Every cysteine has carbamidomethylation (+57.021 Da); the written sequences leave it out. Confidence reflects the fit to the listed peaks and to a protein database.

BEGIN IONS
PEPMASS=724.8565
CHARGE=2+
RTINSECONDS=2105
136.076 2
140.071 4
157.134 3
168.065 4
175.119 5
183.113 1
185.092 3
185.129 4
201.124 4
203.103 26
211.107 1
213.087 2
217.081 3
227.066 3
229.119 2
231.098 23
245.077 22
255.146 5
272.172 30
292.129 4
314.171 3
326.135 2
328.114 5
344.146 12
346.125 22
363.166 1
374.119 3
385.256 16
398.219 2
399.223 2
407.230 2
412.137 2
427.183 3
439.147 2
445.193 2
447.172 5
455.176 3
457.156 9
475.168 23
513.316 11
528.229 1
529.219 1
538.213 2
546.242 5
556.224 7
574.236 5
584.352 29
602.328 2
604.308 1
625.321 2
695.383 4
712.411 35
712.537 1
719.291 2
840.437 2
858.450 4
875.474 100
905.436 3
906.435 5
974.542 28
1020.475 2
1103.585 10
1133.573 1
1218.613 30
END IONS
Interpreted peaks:
* 175.119 = y1
* 272.172 = y2
* 385.256 = y3
* 513.316 = y4
* 584.352 = y5
* 712.411 = y6
* 875.474 = y7
* 974.542 = y8
* 1103.585 = y9
* 1218.613 = y10
* 231.098 = b2
* 346.125 = b3
* 475.168 = b4
* 574.236 = b5
* 255.146 = y2-NH3
* 695.383 = y6-NH3
* 858.450 = y7-NH3
* 213.087 = b2-H2O
* 328.114 = b3-H2O
* 457.156 = b4-H2O
* 556.224 = b5-H2O
* 719.291 = b6-H2O
* 203.103 = a2
* 447.172 = a4
* 546.242 = a5
* 201.124 = internal-EV-CO
* 211.107 = internal-EV-H2O
* 217.081 = internal-ED-CO
* 227.066 = internal-ED-H2O
* 229.119 = internal-EV
* 245.077 = internal-ED
* 292.129 = internal-YQ
* 326.135 = internal-DEV-H2O
* 344.146 = internal-DEV
* 363.166 = internal-YQA
* 374.119 = internal-EDE
* 136.076 = immonium Y
Top candidate: TEDEVYQAQLPR
Confidence: 99%
Modified residues: none
Formula: C62H97N17O23
Calculated mass: 1447.6943 Da
Intensity explained: 88%
Cleavages seen: 10 of 11
Protein's organism: Homo sapiens
Observed mass: 1447.698 Da
Stretches of unproven order: T1-E2

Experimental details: Sample origin: Homo sapiens. Enzyme used for proteolysis: trypsin. MS2 fragmentation method: HCD.